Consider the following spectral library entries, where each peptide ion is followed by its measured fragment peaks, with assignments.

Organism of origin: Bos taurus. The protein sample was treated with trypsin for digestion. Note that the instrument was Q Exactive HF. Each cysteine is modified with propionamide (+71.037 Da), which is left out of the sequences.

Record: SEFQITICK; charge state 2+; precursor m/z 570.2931
86.097 69 immonium L/I
101.072 25 immonium Q
104.465 18
113.878 18
120.081 82 immonium F
125.947 20
129.102 29 y1-H2O
147.113 38 y1
175.120 25
189.087 77 a2
209.382 19
212.976 61
217.083 100 b2
265.538 18
276.135 64 internal FQ
321.159 98 y2
434.241 31 y3
535.294 48 y4
648.375 60 y5
759.410 22 y6-NH3
923.498 50 y7
940.773 19
How sure: 0.99

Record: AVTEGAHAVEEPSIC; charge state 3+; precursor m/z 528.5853
110.071 16 immonium H
120.081 27
129.102 32
130.086 12
136.076 24
143.118 34 a2
147.059 14
153.936 6
167.081 12
169.097 7
171.112 10 b2
173.130 8
175.119 22
183.113 10
185.165 11
193.064 100 y1
197.129 10
199.183 9
201.124 8
212.966 21
217.118 9
242.150 12
306.149 10 y2
355.230 7
433.763 14
448.224 8
487.240 12
590.285 13
666.325 9 b7
703.372 23
737.352 9 b8
793.439 12
795.368 8
836.428 13 b9
924.422 8
965.455 10 b10
1094.513 16 b11
1260.570 11 b13-H2O
How sure: 0.99

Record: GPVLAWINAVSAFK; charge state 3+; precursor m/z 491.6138
120.081 55 immonium F
127.087 22 a2
127.562 19
129.102 35 y1-H2O
136.076 46
147.113 26 y1
155.081 23 b2
157.393 18
159.092 43 immonium W
173.129 29
187.108 20 internal VS
197.129 22 internal PV
199.181 26
254.150 47 b3
258.123 23 internal AW
294.183 40 y2
303.561 29
334.067 21
365.214 21 y3
438.271 38 b5
452.253 100 y4
551.320 54 y5
552.331 23
608.315 24
622.356 47 y6
624.350 48 b6
736.401 83 y7
737.414 30
798.462 21
How sure: 0.99

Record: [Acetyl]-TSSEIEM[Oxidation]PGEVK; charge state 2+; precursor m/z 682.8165
98.250 18
110.071 20
120.081 27
129.102 58 y1-H2O
130.087 20 y1-NH3
132.736 19
143.118 62
147.059 28
147.113 70 y1
171.112 70
175.118 41
199.072 33
212.964 59
213.086 26 b2-H2O
243.135 22
246.181 50 y2
300.117 34 b3-H2O
319.105 20
411.150 27
413.846 19
420.241 18
425.254 39
429.161 52 b4-H2O
447.170 35 b4
448.165 63
457.259 21
529.299 100 y5
534.282 31
676.329 19 y6
762.394 70
805.371 62 y7
824.448 37
854.458 24 y8-CH4SO
875.478 56
876.496 26
888.453 39
918.467 32 y8
982.410 21
1193.578 35
1194.584 35
How sure: 0.99